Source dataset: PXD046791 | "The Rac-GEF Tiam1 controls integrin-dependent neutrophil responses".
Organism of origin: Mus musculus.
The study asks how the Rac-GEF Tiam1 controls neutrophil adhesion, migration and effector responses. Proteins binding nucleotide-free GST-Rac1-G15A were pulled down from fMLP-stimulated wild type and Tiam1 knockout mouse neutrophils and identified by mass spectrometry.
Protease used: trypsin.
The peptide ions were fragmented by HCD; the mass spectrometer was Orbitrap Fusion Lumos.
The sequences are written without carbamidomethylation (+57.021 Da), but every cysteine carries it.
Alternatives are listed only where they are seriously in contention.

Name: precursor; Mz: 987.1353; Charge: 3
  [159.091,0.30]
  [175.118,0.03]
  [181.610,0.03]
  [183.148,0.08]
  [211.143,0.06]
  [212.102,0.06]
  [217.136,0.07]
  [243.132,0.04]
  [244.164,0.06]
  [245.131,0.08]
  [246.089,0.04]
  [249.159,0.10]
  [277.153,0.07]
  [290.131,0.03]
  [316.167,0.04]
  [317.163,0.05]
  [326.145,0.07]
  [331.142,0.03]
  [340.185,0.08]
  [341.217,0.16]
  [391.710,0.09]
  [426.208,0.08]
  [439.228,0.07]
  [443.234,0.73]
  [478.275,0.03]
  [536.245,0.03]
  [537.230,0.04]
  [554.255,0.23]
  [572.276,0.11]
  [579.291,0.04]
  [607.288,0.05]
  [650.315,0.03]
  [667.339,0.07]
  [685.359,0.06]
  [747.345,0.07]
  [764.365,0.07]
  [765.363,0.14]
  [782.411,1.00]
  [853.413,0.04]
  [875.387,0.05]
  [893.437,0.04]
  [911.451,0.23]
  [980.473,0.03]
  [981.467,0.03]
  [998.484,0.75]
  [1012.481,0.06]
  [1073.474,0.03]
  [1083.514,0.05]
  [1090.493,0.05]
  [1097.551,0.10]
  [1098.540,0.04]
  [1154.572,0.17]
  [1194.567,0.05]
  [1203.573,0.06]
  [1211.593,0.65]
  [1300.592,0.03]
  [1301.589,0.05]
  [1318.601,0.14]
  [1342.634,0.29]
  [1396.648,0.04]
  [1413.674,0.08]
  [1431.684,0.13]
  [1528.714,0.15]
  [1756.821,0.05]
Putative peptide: LMAQYGTPNNIDIWMGGVSEPLEPNGR
Probability: 99%
Mods: none
Calculated mass: 2958.4004 Da
Precursor mass error: -5.5 ppm
Matched intensity: 87%
Taxon: Mus musculus
Observed mass: 2958.384 Da
Fragment matches:
159.09 → immonium W
175.12 → y1
183.15 → int PL-CO
211.14 → int PL
212.10 → int PN
217.14 → a2
243.13 → int LE
245.13 → b2
246.09 → int MGG
316.17 → b3
326.15 → int PNN
331.14 → int MAQ
340.19 → int EPL
391.71 → y7++
426.21 → y4-NH3
439.23 → int PNNI
443.23 → y4
554.26 → int PNNID
572.28 → y5
579.29 → a5
607.29 → b5
667.34 → int PNNIDI
685.36 → y6
747.35 → b7-H2O
765.36 → b7
782.41 → y7
893.44 → y8-H2O
911.45 → y8
980.47 → y9-H2O
981.47 → precursor-NH3+++
998.48 → y9
1073.47 → b10-NH3
1090.49 → b10
1097.55 → y10
1154.57 → y11
1194.57 → y12-NH3
1203.57 → b11
1211.59 → y12
1300.59 → b12-H2O
1301.59 → b12-H2O iso1
1318.60 → b12
1342.63 → y13
1413.67 → b13-H2O
1431.68 → b13
1528.71 → y14
1756.82 → y16